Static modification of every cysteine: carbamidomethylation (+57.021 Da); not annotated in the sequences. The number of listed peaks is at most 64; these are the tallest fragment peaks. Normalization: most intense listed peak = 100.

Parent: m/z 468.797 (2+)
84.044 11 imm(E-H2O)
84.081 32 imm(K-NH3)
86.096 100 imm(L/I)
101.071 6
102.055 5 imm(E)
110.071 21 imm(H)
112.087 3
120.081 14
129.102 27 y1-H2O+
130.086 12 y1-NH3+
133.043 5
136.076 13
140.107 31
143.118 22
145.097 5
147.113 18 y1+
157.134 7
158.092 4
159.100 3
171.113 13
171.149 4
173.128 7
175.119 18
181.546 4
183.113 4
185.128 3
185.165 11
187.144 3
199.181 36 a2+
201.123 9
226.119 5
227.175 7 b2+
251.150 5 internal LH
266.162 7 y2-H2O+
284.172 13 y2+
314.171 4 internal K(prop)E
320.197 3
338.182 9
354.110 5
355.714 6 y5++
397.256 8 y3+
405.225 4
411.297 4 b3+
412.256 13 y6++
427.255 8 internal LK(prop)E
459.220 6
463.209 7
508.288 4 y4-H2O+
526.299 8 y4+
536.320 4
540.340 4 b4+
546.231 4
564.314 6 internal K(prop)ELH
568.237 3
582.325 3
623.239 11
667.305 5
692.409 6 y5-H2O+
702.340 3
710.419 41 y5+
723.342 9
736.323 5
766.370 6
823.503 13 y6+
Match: LLK(prop)ELHK, 90%
Bonds covered: 6 of 6
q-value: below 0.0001
Taxon: Homo sapiens

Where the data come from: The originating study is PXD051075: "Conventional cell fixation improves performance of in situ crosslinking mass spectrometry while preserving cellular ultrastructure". The study covers Escherichia coli and Homo sapiens. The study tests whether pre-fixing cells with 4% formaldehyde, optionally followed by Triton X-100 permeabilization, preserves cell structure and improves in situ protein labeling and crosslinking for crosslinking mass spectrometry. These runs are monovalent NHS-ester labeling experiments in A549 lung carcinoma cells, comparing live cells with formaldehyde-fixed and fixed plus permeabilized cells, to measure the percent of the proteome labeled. Live, formaldehyde-fixed or fixed+permeabilized A549 cells labeled with 1 mM NHS ester for 30 min, Tris-quenched, formaldehyde reversed by boiling, SP3 cleanup, trypsin digest, C18 ZipTip; nanoLC C18 50 cm, Orbitrap Eclipse DDA stepped HCD. The sample: strain: A549; material: cells; treatment: no fixation; dose: 1 mM labeling reagent; time: 30 min labeling; medium: Ham's F-12K with 10% FBS. Cleavage enzyme: trypsin. Fragment spectra were generated by HCD and measured on Orbitrap Eclipse.